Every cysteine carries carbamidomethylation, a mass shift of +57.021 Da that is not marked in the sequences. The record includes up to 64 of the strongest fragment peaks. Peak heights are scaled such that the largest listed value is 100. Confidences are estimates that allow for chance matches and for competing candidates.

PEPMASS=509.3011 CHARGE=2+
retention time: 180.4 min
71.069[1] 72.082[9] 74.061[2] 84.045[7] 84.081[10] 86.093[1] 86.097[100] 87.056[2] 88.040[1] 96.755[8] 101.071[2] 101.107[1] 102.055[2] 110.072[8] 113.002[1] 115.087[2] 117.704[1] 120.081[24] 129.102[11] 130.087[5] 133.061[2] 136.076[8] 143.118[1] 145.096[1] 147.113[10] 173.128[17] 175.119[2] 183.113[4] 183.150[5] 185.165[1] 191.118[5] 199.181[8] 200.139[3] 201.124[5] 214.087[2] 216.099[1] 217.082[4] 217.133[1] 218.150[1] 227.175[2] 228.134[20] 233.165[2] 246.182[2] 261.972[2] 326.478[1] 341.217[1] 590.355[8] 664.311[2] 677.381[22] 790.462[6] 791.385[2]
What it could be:
1. GGLLSGLSSVK | 99%
Formula: C44H80N12O15 | Share of listed intensity explained: 70% | Precursor neutral mass: 1016.588 Da
Fragment assignments: 72.082: immonium V, 84.081: immonium K-NH3, 86.097: immonium L/I, 87.056: a2, 101.107: immonium K, 129.102: y1-H2O, 130.087: y1-NH3, 147.113: y1, 173.128: internal LS-CO, 183.113: internal LS-H2O, 199.181: internal LL-CO, 200.139: a3, 201.124: internal LS, 227.175: internal LL, 228.134: b3, 246.182: y2, 341.217: b4, 590.355: y6, 677.381: y7, 790.462: y8

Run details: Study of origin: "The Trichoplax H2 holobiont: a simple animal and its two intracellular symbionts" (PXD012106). Sample source (organism): Trichoplax sp. H2. Sample conditions: material: whole animals. The sample was digested using trypsin. Peptides were fragmented with HCD and the spectra were recorded on Q Exactive.